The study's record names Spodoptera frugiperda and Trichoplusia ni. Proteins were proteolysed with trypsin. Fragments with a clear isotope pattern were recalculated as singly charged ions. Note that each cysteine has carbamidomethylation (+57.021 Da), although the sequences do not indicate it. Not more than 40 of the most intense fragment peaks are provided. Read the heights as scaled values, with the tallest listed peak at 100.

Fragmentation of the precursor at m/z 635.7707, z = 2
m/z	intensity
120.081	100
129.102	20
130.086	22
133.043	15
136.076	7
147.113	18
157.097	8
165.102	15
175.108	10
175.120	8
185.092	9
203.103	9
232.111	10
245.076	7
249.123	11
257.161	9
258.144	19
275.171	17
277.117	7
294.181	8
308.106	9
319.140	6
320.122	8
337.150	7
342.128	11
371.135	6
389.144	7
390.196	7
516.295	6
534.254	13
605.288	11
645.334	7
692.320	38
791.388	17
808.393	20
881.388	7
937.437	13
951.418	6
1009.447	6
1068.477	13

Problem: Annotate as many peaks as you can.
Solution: imm(F) at 120.081 | y1-H2O at 129.102 | y1-NH3 at 130.086 | imm(C(cam)) at 133.043 | y1 at 147.113 | y2-H2O at 257.161 | y2-NH3 at 258.144 | y2 at 275.171 | internal-FC at 308.106 | b3 at 320.122 | y3 at 390.196 | y5 at 534.254 | y6 at 605.288 | y7 at 692.320 | y8 at 791.388 | y9 at 951.418

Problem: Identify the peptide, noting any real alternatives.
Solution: GDFCVSAGSDQK (very high, 99%)

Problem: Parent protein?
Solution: SFRICE_002080 (SFRICE_002080, A0A2H1VX72, Spodoptera frugiperda), residues 471 to 482; number of other genes with the same peptide: 1.

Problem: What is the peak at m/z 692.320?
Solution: It is y7 at m/z 692.320: the last 7 residues (SAGSDQK), charge 1+.

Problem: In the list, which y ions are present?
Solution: y1, y2, y3, y5, y6, y7, y8 and y9.

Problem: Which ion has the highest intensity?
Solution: The signal at m/z 120.081 is annotated imm(F): the immonium ion of phenylalanine.